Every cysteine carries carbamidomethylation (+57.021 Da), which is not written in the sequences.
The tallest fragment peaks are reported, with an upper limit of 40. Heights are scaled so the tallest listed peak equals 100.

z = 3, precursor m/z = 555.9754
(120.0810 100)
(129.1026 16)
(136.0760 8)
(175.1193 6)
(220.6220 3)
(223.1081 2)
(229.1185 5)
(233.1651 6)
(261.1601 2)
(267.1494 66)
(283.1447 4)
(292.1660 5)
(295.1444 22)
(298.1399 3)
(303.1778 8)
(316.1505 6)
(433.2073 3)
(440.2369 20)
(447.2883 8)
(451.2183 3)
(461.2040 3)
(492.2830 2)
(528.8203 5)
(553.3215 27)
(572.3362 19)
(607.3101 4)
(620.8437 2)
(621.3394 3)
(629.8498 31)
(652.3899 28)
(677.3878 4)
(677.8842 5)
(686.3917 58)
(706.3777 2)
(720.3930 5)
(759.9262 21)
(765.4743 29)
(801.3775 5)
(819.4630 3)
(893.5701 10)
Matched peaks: 175.12: y1; 303.18: y2; 440.24: y3; 220.62: y3 2+; 553.32: y4; 652.39: y5; 765.47: y6; 893.57: y7; 447.29: y7 2+; 528.82: y8 2+; 572.34: y9 2+; 629.85: y10 2+; 686.39: y11 2+; 759.93: y12 2+; 295.14: b2; 620.84: y10-H2O 2+; 621.34: y10-NH3 2+; 677.39: y11-H2O 2+; 677.88: y11-NH3 2+; 267.15: a2; 229.12: int LD; 233.17: int FL-CO; 261.16: int FL; 292.17: int YK; 298.14: int LDS-H2O; 316.15: int LDS; 492.28: int SYKL; 120.08: immonium F; 136.08: immonium Y
Interpretation: FFLDSYKLVIHQR
Est. probability: 99%
Not ruled out: -
Mods: none
Theoretical neutral mass: 1664.9039 Da
Precursor error: +0.3 ppm
Share of listed intensity explained: 91%
Bond coverage: 12 of 12
Precursor neutral mass: 1664.904 Da
Residues whose order the peaks leave open: none

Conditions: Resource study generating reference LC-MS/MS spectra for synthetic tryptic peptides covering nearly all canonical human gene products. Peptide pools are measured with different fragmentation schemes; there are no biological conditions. Sample conditions: run type: standard. Ion dissociation was performed by HCD. Origin: chemical peptide synthesis.